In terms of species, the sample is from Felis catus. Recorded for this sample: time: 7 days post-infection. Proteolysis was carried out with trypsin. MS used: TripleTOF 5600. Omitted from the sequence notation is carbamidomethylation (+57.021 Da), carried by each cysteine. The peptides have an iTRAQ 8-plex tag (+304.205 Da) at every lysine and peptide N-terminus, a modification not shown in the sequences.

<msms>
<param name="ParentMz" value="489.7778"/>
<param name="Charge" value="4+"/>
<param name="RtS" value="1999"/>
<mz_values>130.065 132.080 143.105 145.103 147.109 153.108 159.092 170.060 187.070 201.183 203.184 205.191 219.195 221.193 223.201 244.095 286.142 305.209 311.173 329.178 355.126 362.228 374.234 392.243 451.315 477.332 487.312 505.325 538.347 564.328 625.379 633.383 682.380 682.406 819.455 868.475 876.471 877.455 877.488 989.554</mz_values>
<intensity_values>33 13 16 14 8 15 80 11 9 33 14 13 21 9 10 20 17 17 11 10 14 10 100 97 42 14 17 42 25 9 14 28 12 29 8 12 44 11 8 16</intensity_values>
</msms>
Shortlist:
* SIQADGLVWGSSK, probability 99%
Error: -5.9 ppm; Share of listed intensity explained: 53%; Cleavages seen: 11 of 12; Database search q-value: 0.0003; From protein: Elongation factor 1-beta (EEF1B2, A0ABI7ZC41); Residues whose order the peaks leave open: A4-D5
Fragment matches: 451.32 (y1 +K); 538.35 (y2 +S); 625.38 (y3 +S); 682.41 (y4 +G); 868.48 (y5 +W); 392.24 (b1 +S); 505.33 (b2 +I); 633.38 (b3 +Q); 819.46 (b5 +AD); 876.47 (b6 +G); 989.55 (b7 +L); 487.31 (b2-H2O); 477.33 (a2); 187.07 (int(AD)); 159.09 (imm(W)); 305.21 (cleaved tag)